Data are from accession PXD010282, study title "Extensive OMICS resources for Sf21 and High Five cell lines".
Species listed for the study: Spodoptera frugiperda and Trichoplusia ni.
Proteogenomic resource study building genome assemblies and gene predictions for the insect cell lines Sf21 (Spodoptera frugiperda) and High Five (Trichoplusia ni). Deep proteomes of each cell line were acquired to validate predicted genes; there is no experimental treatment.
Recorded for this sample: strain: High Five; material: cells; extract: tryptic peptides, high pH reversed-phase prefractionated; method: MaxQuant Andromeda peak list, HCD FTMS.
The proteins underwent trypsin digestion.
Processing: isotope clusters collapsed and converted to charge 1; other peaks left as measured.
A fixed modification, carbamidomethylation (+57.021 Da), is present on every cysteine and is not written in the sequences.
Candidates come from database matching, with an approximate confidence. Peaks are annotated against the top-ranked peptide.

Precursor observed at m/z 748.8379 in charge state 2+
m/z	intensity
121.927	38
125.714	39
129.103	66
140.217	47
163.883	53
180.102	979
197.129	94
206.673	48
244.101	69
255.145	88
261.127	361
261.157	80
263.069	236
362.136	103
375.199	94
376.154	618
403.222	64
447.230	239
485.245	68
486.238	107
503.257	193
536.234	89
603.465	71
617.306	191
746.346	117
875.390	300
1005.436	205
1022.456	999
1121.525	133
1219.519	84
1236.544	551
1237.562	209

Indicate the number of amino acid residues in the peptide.
The peptide is 12 residues long.

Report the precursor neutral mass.
1495.661 Da [(m/z − 1.00728) × 2].

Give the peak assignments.
129.10 y1-H2O, 197.13 b2-CH4SO, 261.13 b2, 261.16 y2, 263.07 M[Oxidation]D internal, 362.14 M[Oxidation]DV internal, 375.20 y3, 376.15 b3, 485.25 y4-H2O, 486.24 y4-NH3, 503.26 y4, 617.31 y5, 746.35 y6, 875.39 y7, 1005.44 y8-NH3, 1022.46 y8, 1121.53 y9, 1219.52 y10-NH3

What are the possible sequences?
LM[Oxidation]DVFEENQNNK
ID confidence: near certain, 99%

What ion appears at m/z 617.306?
That's y5 at m/z 617.306, in other words the last 5 residues (NQNNK), charge 1+.

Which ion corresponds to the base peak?
mz=1022.456; ion=y8; description=the last 8 residues (FEENQNNK), charge 1+

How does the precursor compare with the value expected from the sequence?
Theoretical m/z = 748.8379, thus error = 0.0 ppm.

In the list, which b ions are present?
b2 and b3.